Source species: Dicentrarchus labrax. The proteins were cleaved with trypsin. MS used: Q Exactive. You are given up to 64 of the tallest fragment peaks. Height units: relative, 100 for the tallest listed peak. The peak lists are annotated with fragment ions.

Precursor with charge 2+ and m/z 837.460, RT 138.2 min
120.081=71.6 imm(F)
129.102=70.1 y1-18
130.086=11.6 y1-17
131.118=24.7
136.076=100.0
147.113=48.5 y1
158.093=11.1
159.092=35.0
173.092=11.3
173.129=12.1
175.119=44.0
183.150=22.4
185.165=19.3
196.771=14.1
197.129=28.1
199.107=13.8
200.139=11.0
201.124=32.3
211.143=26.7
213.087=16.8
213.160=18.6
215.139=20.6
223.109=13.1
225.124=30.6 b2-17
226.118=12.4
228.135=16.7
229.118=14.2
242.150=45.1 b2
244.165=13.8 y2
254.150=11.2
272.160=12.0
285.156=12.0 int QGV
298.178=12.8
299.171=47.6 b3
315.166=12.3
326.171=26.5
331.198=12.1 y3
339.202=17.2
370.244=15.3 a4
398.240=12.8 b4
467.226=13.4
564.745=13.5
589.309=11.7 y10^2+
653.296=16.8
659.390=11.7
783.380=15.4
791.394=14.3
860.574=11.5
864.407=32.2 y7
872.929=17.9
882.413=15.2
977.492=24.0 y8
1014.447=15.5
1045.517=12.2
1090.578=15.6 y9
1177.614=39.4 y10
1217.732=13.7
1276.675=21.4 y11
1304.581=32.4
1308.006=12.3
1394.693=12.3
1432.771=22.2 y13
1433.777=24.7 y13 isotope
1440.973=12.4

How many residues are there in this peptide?
15 residues.

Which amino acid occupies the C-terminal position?
It is lysine (K).

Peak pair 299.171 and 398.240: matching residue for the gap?
The match is valine (V): gap 99.069, residue mass 99.068.

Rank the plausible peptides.
LQGVVSLLEEQFSPK
Confidence: 99%

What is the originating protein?
Inositol 1,4,5-trisphosphate receptor (itpr2, A0A8C4I555), residues 1595 to 1609.

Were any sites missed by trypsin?
No site was missed.